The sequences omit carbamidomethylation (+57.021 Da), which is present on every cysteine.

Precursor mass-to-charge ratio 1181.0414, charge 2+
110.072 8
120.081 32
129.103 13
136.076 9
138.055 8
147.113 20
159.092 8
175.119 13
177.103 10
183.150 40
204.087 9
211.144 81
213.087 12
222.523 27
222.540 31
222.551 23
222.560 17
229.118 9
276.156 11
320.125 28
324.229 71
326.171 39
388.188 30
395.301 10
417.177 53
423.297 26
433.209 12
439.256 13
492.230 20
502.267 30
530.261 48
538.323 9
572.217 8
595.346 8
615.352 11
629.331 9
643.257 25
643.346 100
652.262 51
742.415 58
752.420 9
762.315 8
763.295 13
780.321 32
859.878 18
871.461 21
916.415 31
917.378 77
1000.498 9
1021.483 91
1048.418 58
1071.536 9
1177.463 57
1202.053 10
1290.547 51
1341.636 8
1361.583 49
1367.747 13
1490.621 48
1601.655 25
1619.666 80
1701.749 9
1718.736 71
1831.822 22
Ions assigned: 147.113 is y1+, 276.156 is y2+, 492.230 is y4+, 652.262 is y5+, 780.321 is y6+, 917.378 is y7+, 1048.418 is y8+, 1177.463 is y9+, 1290.547 is y10+, 1361.583 is y11+, 1490.621 is y12+, 1619.666 is y13+, 1718.736 is y14+, 859.878 is y14++, 1831.822 is y15+, 916.415 is y15++, 1021.483 is y17++, 320.125 is b3+, 417.177 is b4+, 530.261 is b5+, 643.346 is b6+, 742.415 is b7+, 871.461 is b8+, 1000.498 is b9+, 1071.536 is b10+, 129.103 is y1-H2O+, 762.315 is y6-H2O+, 763.295 is y6-NH3+, 1601.655 is y13-H2O+, 177.103 is a2+, 502.267 is a5+, 615.352 is a6+, 183.150 is internal-PL-CO, 211.144 is internal-PL, 213.087 is internal-DP, 229.118 is internal-VE, 324.229 is internal-PLL, 326.171 is internal-DPL, 423.297 is internal-PLLV, 439.256 is internal-DPLL, 110.072 is immonium H, 120.081 is immonium F
Top hit: GFDPLLVEEALEMHQCSEEK
Confidence: secure, 99%
Monoisotopic mass: 2360.0664 Da; Bond coverage: 16 of 19; From protein: Ubiquitin-associated protein 1 (UBAP1, Q9NZ09); Position in protein: 437-456; Protein's organism: Homo sapiens; Observed mass: 2360.068 Da; Residues whose order the peaks leave open: G1-D3, S17-E18

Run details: The origin of the sample is Homo sapiens. Sample conditions: material: kidney tissue; method: LC-MS/MS, Q Exactive HF. The enzyme used for digestion was trypsin. The method of fragmentation was HCD.